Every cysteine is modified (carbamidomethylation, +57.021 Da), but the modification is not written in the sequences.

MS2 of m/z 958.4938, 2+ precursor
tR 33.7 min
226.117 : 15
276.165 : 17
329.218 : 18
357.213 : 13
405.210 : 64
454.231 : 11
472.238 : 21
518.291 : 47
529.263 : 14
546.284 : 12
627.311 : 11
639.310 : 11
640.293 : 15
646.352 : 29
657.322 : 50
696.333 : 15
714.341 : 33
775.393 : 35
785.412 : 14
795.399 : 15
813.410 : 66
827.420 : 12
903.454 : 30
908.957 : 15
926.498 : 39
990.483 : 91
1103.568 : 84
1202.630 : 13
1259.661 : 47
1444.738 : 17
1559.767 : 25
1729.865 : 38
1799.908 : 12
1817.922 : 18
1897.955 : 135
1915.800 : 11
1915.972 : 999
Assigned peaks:
- 276.165: y2 +TR
- 405.210: y3 +E
- 518.291: y4 +I
- 646.352: y5 +Q
- 775.393: y6 +E
- 903.454: y7 +Q
- 990.483: y8 +S
- 1103.568: y9 +L
- 1202.630: y10 +V
- 1259.661: y11 +G
- 1444.738: y13 +GQ
- 1559.767: y14 +D
- 1729.865: y16 +GL
- 908.957: y17²⁺ +S
- 357.213: b4
- 472.238: b5 +D
- 529.263: b6 +G
- 657.322: b7 +Q
- 714.341: b8 +G
- 813.410: b9 +V
- 926.498: b10 +L
- 226.117: b3-H2O
- 454.231: b5-H2O
- 639.310: b7-H2O
- 640.293: b7-NH3
- 696.333: b8-H2O
- 795.399: b9-H2O
- 329.218: a4
- 785.412: a9
- 1915.972: parent
Top hit: VSGLDGQGVLSQEQIETR - confident
Monoisotopic mass: 1914.9647 Da | Precursor mass error: +4.4 ppm | Cleavages seen: 15 of 17 | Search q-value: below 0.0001 | Protein's organism: Caulobacter vibrioides | Residues the ladder does not order: G3-L4, T17-R18

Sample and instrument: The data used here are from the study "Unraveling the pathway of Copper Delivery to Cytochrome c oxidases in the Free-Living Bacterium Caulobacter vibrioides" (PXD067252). Sample organism: Caulobacter vibrioides NA1000. Recorded for this sample: strain: NA1000; material: whole cells. The digestion used trypsin. Data were collected on timsTOF Pro.